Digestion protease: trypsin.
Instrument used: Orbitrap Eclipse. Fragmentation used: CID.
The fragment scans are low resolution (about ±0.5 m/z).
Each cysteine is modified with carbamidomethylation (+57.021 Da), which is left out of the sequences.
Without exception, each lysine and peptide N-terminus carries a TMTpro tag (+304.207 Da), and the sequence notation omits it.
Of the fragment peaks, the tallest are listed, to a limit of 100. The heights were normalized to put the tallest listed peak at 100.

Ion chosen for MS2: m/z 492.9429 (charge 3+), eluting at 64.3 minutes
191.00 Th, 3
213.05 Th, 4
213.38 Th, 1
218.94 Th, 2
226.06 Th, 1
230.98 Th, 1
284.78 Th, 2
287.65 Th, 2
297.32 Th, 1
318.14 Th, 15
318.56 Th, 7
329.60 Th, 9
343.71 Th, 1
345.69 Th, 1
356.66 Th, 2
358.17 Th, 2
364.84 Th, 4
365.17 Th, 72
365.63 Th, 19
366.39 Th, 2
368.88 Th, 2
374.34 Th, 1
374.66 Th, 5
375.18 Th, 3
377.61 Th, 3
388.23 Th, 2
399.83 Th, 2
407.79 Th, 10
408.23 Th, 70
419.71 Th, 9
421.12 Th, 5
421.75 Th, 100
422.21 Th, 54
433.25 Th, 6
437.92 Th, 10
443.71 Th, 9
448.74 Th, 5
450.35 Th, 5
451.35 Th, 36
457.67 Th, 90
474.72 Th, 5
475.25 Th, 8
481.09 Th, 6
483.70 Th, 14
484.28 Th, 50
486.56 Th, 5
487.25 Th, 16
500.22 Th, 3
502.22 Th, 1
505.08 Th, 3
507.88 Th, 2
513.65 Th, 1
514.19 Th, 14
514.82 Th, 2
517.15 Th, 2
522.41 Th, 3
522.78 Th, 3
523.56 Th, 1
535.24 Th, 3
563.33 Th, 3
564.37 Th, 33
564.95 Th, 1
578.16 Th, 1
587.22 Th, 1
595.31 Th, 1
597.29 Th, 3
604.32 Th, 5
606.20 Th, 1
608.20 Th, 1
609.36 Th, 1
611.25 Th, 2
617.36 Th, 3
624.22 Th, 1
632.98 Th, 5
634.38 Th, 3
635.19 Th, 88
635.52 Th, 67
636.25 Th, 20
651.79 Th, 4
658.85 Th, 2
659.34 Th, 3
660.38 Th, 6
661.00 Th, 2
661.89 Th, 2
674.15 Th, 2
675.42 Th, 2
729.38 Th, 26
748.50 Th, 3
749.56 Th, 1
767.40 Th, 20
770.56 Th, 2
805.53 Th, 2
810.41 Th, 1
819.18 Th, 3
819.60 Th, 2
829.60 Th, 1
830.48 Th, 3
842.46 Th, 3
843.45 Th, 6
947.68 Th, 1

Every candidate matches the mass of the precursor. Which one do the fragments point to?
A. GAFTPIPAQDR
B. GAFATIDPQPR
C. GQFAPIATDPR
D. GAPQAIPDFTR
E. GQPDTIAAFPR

D; GAPQAIPDFTR. Tally of matched b and y ions: 2 for A, 4 for B, 2 for C, 12 for D and 4 for E.

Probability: 95%
Peak identities:
mz,ion
421.75,b_6++
635.19,y_5+
365.17,b_5++
729.38,b_5+
487.25,parent-H2O+++
318.14,y_5++
514.19,y_9-NH3++ or y_9-H2O++
329.60,b_4++
433.25,b_2+
374.66,y_6++
522.78,y_9++
842.46,b_6+
748.50,y_6+
749.56,y_6+ 13C